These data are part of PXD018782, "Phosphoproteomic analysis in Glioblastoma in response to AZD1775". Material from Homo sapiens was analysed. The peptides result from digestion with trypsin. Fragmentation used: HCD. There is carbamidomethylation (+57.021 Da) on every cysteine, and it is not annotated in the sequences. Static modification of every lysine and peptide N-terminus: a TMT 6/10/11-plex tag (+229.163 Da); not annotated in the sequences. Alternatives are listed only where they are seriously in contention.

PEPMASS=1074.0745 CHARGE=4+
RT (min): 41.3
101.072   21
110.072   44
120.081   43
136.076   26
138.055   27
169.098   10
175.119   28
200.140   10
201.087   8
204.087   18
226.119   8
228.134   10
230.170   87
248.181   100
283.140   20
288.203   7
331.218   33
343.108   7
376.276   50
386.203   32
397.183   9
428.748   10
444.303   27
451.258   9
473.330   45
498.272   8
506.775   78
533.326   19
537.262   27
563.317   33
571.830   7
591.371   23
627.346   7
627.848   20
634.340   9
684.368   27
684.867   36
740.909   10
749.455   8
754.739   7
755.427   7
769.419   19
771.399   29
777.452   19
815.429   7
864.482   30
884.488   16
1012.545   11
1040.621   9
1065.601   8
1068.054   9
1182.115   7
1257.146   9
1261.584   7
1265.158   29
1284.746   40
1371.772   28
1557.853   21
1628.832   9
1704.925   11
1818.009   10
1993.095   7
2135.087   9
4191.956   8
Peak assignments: 101.072 = immonium Q, 110.072 = immonium H, 120.081 = immonium F, 175.119 = y1+, 230.170 = tag ion, 283.140 = int NPA, 288.203 = y2+, 386.203 = b4++, 397.183 = int NPAN, 506.775 = b6++, 533.326 = y6++, 563.317 = b7++, 627.346 = b8++, 634.340 = b3+, 684.368 = b9++, 684.867 = b9++ M+1, 740.909 = b10++, 769.419 = b11++, 771.399 = b4+, 884.488 = b5+, 1012.545 = b6+, 1265.158 = y20++, 1628.832 = y11+
Ranking:
1. FQEHLQLQNLGINPANIGFSTLTMESDKFICIR [fairly confident]
Monoisotopic mass: 4292.2492 Da; Precursor error: +4.6 ppm; Backbone bonds with an ion: 14 of 32; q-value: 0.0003; Taxon: Homo sapiens; Order taken from the database: F1-E3, I12-N13, P14-L22, T23-D27, K28-C31